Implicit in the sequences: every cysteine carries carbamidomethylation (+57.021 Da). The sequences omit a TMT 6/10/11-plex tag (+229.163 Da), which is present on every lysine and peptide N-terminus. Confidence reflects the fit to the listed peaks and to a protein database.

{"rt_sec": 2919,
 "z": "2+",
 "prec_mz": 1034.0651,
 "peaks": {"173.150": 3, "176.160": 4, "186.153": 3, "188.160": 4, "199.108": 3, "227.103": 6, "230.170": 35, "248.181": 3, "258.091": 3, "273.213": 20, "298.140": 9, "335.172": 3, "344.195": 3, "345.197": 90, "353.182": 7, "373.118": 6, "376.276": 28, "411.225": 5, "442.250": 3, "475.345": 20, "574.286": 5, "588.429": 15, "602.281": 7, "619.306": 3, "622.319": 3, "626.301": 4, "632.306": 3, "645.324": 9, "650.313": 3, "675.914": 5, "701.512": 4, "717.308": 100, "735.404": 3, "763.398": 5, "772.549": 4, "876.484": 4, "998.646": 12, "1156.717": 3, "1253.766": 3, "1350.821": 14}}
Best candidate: DPCDPPGTPEAIIVK (99%)
Monoisotopic mass: 2066.1124 Da
Error: +1.6 ppm
Cleavages seen: 12 of 14
From protein: Titin (Ttn, A2ASS6)
Organism: Mus musculus
Peak identities:
ion	m/z
int. TP	199.108
int. PE	227.103
intact tag	230.170
int. PC	258.091
int. PEA	298.140
b1	345.197
int. PPGT	353.182
int. PCD	373.118
y1	376.276
int. PEAI	411.225
b2	442.250
y2	475.345
a3	574.286
y3	588.429
b3	602.281
y11^2	675.914
y4	701.512
b4	717.308
y5	772.549
y7	998.646
y9	1156.717
y10	1253.766
y11	1350.821

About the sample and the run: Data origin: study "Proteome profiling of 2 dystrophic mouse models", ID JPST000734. The sample was sourced from Mus musculus. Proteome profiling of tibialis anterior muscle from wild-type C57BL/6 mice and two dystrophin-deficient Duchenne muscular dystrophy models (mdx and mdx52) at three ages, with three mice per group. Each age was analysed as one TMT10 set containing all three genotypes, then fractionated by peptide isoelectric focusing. Proteolysis was carried out with trypsin. Note that the data were acquired on Q Exactive with HCD fragmentation.